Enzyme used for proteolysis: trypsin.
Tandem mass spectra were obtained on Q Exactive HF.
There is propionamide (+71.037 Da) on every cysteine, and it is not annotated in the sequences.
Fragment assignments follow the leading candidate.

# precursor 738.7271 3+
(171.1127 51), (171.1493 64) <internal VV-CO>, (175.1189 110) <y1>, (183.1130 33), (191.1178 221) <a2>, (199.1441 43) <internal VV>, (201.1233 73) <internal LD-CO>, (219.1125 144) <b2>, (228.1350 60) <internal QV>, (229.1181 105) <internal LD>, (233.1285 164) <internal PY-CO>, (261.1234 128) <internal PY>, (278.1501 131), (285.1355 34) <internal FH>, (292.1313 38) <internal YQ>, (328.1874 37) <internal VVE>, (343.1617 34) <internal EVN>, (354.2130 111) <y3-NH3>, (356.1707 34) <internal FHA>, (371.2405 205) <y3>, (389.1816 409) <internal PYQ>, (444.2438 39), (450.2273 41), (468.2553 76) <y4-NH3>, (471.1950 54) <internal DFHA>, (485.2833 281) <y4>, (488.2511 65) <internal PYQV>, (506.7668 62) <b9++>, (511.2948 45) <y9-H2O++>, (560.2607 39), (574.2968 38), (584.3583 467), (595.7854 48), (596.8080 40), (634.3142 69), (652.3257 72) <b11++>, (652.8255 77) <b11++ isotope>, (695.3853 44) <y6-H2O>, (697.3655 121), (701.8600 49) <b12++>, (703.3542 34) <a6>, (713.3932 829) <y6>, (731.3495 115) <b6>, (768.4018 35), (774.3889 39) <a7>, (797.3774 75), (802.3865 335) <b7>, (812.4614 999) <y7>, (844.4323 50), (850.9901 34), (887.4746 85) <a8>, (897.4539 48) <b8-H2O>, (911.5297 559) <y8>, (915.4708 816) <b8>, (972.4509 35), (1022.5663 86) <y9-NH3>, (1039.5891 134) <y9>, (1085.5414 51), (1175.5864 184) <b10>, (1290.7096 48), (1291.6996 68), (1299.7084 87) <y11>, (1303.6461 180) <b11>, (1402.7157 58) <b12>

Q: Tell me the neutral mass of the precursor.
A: 2213.159 Da, obtained as 3 × (m/z − 1.00728).

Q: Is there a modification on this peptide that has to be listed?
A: The answer is no.

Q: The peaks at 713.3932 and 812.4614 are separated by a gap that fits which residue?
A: gap=99.0682; residue=valine (V); residue mass=99.0684

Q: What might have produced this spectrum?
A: AFLDFHALPYQVVEVNPVR (firm)

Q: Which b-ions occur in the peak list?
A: b2, b6, b7, b8, b9, b10, b11 and b12.

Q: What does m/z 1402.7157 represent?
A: That peak, m/z 1402.7157, is b12: the first 12 residues (AFLDFHALPYQV), charge 1+.